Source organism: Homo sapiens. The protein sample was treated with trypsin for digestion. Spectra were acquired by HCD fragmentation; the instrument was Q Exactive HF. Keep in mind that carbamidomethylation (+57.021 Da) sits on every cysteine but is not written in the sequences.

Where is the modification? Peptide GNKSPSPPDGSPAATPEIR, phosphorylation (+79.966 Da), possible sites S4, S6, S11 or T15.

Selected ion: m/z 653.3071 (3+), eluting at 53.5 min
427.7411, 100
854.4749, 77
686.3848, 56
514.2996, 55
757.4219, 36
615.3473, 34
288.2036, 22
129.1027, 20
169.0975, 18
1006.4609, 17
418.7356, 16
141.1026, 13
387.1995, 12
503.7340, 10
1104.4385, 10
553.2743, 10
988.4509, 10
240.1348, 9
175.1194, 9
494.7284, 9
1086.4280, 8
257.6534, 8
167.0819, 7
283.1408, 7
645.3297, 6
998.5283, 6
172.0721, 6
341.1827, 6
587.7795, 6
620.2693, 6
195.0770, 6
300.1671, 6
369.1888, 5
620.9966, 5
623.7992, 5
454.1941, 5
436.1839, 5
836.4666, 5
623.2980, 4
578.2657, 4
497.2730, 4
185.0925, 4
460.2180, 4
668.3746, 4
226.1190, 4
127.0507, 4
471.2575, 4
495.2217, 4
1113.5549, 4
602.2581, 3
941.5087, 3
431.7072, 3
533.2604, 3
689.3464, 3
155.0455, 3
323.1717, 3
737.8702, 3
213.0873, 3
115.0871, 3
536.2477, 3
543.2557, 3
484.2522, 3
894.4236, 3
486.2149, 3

With the modification at S6, the peptide reads GNKSPS(+79.97)PPDGSPAATPEIR. The assignment to S6 agrees with b4 at 387.1995 and b5 at 484.2522, while the assignment to S4 does not. y9++ at 471.2575, y10 at 998.5283 and y11 at 1113.5549: consistent with S6, not with S11. What is seen for y8++ at 427.7411, y6 at 686.3848 and y8 at 854.4749 fits S6 and does not fit T15.

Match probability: 99%
Annotated peaks: 141.1026 is internal PA-CO, 155.0455 is b2-NH3, 167.0819 is internal SP-H2O, 169.0975 is internal PA, 172.0721 is b2, 175.1194 is y1, 185.0925 is internal SP, 213.0873 is internal PD, 240.1348 is internal PAA, 257.6534 is y4++, 283.1408 is b3-NH3, 288.2036 is y2, 300.1671 is b3, 341.1827 is internal PAAT, 369.1888 is b4-H2O, 387.1995 is b4, 418.7356 is y8-H2O++, 427.7411 is y8++, 431.7072 is b9-H3PO4++, 454.1941 is internal PPDGS, 460.2180 is b10-H3PO4++, 471.2575 is y9++, 484.2522 is b5, 497.2730 is y4-NH3, 503.7340 is b11-H3PO4++, 514.2996 is y4, 553.2743 is b6-H3PO4, 587.7795 is b13-H3PO4++, 615.3473 is y5, 623.2980 is b14-H3PO4++, 623.7992 is b14-H3PO4++ M+1, 645.3297 is y13-H2O++, 668.3746 is y6-H2O, 686.3848 is y6, 757.4219 is y7, 836.4666 is y8-H2O, 854.4749 is y8, 941.5087 is y9, 998.5283 is y10, 1006.4609 is b11-H3PO4, 1086.4280 is b11-H2O, 1104.4385 is b11, 1113.5549 is y11